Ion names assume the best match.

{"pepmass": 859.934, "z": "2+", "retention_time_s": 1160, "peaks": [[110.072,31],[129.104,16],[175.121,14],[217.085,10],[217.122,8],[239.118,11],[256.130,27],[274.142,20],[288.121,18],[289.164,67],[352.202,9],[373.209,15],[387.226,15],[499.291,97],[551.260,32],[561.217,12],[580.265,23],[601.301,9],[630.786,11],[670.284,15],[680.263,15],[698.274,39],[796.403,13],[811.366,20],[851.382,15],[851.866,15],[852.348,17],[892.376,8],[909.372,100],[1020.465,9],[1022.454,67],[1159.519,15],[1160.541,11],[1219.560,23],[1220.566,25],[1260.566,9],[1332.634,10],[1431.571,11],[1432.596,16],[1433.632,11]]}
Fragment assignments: y9 1020.465, b5 499.291, b11 1220.566, y1-H2O 129.104, y10-H2O++ 551.260
Best hit: LKGEATVSFDD(+57.02)PPSAK
Est. probability: 20%
Other contenders: LKGEATVSFD(+57.02)DPPSAK 15%
The fragments leave the site open.

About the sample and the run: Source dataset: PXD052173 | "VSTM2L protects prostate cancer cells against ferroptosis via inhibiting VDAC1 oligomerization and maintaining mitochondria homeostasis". Organism of origin: Homo sapiens. Conditions of this sample: strain: LNCaP; material: cells; health: prostate cancer; genotype: overexpression of 3xFlag-VSTM2L; treatment: anti-Flag pull-down of VSTM2L; extract: anti-Flag immunoprecipitate, gel bands. Proteins were cut into peptides with trypsin. Instrument: Q Exactive HF, HCD.